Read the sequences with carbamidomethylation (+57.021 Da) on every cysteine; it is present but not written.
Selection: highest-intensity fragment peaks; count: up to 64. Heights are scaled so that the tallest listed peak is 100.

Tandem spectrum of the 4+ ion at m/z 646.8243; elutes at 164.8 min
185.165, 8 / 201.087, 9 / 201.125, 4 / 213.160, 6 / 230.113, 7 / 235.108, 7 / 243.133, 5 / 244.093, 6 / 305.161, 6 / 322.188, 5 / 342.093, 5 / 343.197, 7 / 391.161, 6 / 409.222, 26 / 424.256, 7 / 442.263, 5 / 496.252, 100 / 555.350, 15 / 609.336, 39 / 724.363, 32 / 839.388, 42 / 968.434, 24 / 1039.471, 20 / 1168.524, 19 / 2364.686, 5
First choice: VLTQIGTSIQDFLEAEDDLSSFR (confident)
PTMs: none
Intensity explained: 93%
Cleavages seen: 11 of 22
Species: Mus musculus
Ion assignments: y4 496.252, y7 839.388, y5 609.336, y6 724.363, y3 409.222, y8 968.434, y9 1039.471, b5 555.350, internal EA 201.087, a2 185.165, internal TQ 230.113, internal SF 235.108, b4-H2O 424.256, internal LTQ 343.197, internal QD 244.093, internal QDF 391.161, y2-NH3 305.161, b2 213.160, y2 322.188, internal LE 243.133, b4 442.263, internal SI 201.125

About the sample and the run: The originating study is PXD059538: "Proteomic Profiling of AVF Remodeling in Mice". Taxon: Mus musculus. The sample: material: inferior vena cava tissue; time: postoperative day 7. Cleaved with trypsin. Instrument: Q Exactive HF.